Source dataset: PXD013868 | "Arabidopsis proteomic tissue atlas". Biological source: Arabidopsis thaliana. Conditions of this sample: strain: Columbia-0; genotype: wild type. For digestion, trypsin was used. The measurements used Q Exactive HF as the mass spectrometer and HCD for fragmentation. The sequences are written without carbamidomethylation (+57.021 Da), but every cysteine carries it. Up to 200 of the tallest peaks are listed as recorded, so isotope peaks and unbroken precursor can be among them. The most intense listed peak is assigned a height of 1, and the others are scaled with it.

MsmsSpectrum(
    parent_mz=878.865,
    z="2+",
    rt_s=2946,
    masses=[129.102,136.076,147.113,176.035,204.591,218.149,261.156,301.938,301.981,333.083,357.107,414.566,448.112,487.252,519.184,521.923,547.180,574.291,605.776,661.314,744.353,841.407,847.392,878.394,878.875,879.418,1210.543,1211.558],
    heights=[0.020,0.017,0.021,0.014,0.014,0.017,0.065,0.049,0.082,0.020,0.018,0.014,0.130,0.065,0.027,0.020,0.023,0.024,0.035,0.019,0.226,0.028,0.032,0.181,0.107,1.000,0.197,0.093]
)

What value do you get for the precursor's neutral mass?
1755.715 Da, where the mass equals 2 times (m/z − 1.00728).

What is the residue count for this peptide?
Residue count: 16.

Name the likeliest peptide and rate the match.
DGCDVPHEWSSPEGGK - near certain, 99%

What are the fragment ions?
129.102 = y1-H2O | 147.113 = y1 | 261.156 = y3 | 333.083 = b3 | 448.112 = b4 | 487.252 = y5 | 519.184 = a5 | 547.180 = b5 | 605.776 = y11^2+ | 661.314 = y7 | 847.392 = y8 | 1210.543 = y11

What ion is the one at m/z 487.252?
That peak, m/z 487.252, is y5: the last 5 residues (PEGGK), charge 1+.

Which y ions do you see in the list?
y1, y3, y5, y7, y8 and y11.